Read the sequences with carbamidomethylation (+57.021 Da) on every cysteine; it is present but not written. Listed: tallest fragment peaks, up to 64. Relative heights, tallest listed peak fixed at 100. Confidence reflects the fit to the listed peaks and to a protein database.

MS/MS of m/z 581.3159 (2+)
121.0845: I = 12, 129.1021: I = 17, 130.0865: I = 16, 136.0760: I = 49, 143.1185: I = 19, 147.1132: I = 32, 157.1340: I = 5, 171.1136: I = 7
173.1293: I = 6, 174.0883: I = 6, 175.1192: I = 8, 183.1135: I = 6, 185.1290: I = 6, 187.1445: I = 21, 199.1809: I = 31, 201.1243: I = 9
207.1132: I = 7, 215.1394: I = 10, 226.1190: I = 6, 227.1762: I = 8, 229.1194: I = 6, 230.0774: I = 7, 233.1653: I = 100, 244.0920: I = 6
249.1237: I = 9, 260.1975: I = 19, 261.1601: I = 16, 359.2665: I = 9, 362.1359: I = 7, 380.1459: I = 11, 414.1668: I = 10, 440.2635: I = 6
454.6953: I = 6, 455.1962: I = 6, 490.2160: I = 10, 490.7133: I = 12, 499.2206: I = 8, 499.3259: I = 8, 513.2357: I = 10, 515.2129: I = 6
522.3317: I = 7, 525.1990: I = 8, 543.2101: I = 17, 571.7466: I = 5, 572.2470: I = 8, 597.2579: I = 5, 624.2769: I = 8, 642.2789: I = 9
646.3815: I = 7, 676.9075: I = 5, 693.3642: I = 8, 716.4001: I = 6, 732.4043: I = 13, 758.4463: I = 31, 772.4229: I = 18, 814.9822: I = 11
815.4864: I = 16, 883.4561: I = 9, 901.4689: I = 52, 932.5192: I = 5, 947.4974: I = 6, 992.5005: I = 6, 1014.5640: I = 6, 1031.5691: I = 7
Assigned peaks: {"147.1132": "y1 +K", "260.1975": "y2 +I", "359.2665": "y3 +V", "522.3317": "y4 +Y", "772.4229": "y6 +SY", "901.4689": "y7 +E", "261.1601": "b2 +FI", "129.1021": "y1-H2O", "130.0865": "y1-NH3", "883.4561": "y7-H2O", "233.1653": "a2", "362.1359": "internal ESY-H2O", "380.1459": "internal ESY", "414.1668": "internal SYY", "513.2357": "internal SYYV", "543.2101": "internal ESYY", "136.0760": "imm Y"}
Putative peptide: FIESYYVIK
Probability: 0.99
PTMs: none
Formula: C58H84N10O15
Error: +4.7 ppm
Matched intensity: 48%
Residues the ladder does not order: F1-I2, S4-Y5

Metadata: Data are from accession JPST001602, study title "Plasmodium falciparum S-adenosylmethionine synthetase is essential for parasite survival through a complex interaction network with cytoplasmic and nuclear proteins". Experimental condition: organism: Plasmodium falciparum; strain: NF54; extract: streptavidin pull-down of biotinylated proteins; method: nanoLC-MS/MS Orbitrap Exploris 480 DDA positive mode. Cleavage enzyme: trypsin. How were the ions fragmented? By HCD.